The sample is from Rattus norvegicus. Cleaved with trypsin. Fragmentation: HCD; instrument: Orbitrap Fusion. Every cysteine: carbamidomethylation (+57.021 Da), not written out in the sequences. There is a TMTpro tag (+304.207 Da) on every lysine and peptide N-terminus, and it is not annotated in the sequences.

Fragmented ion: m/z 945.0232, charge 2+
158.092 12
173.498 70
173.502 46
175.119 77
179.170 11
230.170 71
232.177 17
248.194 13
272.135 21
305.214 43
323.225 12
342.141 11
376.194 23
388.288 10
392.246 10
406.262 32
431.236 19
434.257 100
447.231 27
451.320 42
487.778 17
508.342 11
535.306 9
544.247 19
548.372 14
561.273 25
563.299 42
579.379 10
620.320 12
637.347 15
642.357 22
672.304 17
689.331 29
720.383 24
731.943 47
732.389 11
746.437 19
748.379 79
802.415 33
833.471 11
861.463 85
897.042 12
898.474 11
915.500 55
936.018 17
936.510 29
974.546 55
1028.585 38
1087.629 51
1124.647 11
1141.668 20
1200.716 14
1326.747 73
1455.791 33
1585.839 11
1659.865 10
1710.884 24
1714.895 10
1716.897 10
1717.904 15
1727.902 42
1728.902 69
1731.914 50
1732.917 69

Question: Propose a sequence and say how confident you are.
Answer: EEGQLILLQNASNR - near certain, 99%

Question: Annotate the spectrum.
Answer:
158.09 y1-NH3
175.12 y1
272.14 y2-NH3
305.21 whole tag
376.19 y3
406.26 a1
434.26 b1
447.23 y4
535.31 a2
544.25 y5-NH3
561.27 y5
563.30 b2
620.32 b3
672.30 y6-NH3
689.33 y6
720.38 a4
748.38 b4
802.42 y7
833.47 a5
861.46 b5
898.47 y8-NH3
915.50 y8
936.02 precursor-H2O++
936.51 precursor-NH3++
974.55 b6
1028.59 y9
1087.63 b7
1124.65 y10-NH3
1141.67 y10
1200.72 b8
1326.75 y12
1455.79 y13